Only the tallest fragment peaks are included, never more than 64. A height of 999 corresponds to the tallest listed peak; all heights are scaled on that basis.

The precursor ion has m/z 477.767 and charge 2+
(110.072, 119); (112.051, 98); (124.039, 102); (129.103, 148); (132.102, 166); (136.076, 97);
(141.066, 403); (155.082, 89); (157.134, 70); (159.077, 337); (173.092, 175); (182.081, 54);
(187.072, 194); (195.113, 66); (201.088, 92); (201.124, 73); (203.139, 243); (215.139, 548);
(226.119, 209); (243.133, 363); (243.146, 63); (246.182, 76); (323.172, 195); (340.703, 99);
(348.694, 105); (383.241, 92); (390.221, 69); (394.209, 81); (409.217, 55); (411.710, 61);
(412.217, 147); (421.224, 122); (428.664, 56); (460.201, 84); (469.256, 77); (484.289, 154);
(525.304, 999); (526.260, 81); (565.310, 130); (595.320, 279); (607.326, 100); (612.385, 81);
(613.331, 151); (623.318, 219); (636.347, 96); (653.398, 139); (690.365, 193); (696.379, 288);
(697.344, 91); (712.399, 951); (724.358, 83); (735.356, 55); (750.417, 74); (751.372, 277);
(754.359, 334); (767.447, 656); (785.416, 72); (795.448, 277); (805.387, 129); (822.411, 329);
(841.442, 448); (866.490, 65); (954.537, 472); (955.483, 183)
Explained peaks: H immonium at 110.072, a2 at 215.139, b2 at 243.133, y2 at 246.182, y3 at 383.241, y7-H2O^2 at 412.217, y7^2 at 421.224, precursor-NH3^2 at 469.256, y4 at 484.289, y5-H2O at 595.320, y5 at 613.331, y6 at 712.399, y7 at 841.442
Call: IEVETHKV, probability 0.99
Modifications: none | Elemental formula: C42H71N11O14 | Calculated mass: 953.5182 Da | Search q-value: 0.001 | From protein: Cytoplasmic dynein 1 heavy chain 1 (DYNC1H1, Q14204) | Protein positions: 2555-2562
Probably mixed in: GENKPPQAI (2+, m/z 477.26): y1 at 132.102, b2 at 187.072, y2 at 203.139, y5 at 525.304, b5 at 526.260, b6 at 623.318, y6 at 653.398, b7 at 751.372, y7 at 767.447, b8 at 822.411

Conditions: Source organism: Homo sapiens. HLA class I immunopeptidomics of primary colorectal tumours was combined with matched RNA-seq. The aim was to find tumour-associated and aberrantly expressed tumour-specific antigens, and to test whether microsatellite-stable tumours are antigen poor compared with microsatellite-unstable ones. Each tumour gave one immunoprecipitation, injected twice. Conditions of this sample: material: primary tumor tissue (large intestine); clinical group: mucinous adenocarcinoma; extract: HLA class I peptides (W6/32 immunoprecipitation). No protease step here; the peptides were measured undigested. Instrument = Orbitrap Ascend.